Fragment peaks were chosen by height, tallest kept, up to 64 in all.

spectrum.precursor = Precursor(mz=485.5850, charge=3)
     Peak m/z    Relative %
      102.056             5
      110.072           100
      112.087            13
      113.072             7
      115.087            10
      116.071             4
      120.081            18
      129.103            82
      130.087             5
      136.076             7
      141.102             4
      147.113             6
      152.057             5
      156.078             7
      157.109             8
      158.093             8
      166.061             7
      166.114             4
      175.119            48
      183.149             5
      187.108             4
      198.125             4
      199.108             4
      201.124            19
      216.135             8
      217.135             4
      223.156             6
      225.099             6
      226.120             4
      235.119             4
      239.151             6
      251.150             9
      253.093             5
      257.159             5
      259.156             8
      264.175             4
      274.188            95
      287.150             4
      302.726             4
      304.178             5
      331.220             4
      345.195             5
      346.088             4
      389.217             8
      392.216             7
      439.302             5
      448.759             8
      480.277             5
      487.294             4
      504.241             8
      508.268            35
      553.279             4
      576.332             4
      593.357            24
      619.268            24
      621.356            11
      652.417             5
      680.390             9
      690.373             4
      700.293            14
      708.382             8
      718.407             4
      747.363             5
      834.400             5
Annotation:
175.119 y1+ +R
274.188 y2+ +V
389.217 y3+ +D
504.241 y4+ +D
619.268 y5+ +D
747.363 y6+ +K
834.400 y7+ +S
304.178 b2+ +RF
508.268 b4+ +FG
621.356 b5+ +L
708.382 b6+ +S
157.109 y1-H2O+
158.093 y1-NH3+
257.159 y2-NH3+
287.150 b2-NH3+
690.373 b6-H2O+
593.357 a5+
680.390 a6+
346.088 internal DDD
112.087 R-NH3 immonium
120.081 F immonium
Assignment: RFFGLSKDDDVR
Conf.: 99%
Modified residues: none
Molecular formula: C64H99N19O20
Error: +1.2 ppm
Matched intensity: 45%
Bond coverage: 9 of 11
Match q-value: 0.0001
Source protein: 40S ribosomal protein S6 (NCU08502, V5INQ2)
Residues: 143-154
Measured neutral mass: 1453.733 Da

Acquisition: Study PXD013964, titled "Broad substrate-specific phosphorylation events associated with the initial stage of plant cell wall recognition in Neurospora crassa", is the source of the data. Material from Neurospora crassa was analysed. Sample details: strain: FGSC 2489; genotype: wild type; medium: Vogel's salts, pre-grown on 2% sucrose; treatment: D-xylose; dose: 2 mM; time: 2 minute; extract: IMAC phosphopeptide enrichment. Enzymatic digestion was performed using trypsin. Note that the instrument was Q Exactive.